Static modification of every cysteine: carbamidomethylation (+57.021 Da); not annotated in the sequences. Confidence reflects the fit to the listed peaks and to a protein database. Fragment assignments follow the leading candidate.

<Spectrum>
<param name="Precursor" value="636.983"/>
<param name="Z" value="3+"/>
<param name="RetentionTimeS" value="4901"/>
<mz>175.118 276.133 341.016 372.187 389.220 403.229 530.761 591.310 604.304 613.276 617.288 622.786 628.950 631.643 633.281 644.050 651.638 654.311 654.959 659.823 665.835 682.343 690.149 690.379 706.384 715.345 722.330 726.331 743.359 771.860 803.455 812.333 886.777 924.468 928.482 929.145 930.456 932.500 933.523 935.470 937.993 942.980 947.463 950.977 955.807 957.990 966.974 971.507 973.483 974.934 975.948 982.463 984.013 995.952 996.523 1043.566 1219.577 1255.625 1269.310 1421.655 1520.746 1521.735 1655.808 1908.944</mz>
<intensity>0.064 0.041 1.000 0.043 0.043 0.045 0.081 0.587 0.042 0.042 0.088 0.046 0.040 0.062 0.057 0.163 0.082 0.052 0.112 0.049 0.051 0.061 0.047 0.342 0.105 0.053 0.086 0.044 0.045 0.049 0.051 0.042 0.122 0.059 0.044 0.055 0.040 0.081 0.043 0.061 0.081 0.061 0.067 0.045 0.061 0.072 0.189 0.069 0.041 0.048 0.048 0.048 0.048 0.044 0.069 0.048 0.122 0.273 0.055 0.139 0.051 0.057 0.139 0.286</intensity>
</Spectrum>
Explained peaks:
591.31 y5
690.38 y6
1908.94 prec
1421.66 y12
1219.58 b10
932.50 y8
175.12 y1
803.46 y7
1520.75 y13
403.23 y3
372.19 b3-NH3
389.22 b3
276.13 b2
Sequence: QFIVDNMEEIVSTLDR [99%]
PTMs: none; Calculated mass: 1907.9299 Da; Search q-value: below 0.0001; Order not shown by the fragments: Q1-F2, D5-E8, S12-T13, L14-D15

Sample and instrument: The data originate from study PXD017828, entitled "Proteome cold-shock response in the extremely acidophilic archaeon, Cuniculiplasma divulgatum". The sample material stems from Cuniculiplasma divulgatum. The study asks how the acidophilic archaeon Cuniculiplasma divulgatum responds to a short cold shock. Triplicate exponential cultures grown at 37 °C were split; one half was placed at 0 °C for 3 h while the other half stayed at 37 °C, and intracellular proteomes were compared by label-free quantification. The sample: strain: S5 (JCM 30642T); material: cells; medium: modified DSMZ medium 88. Proteins were cut into peptides with trypsin.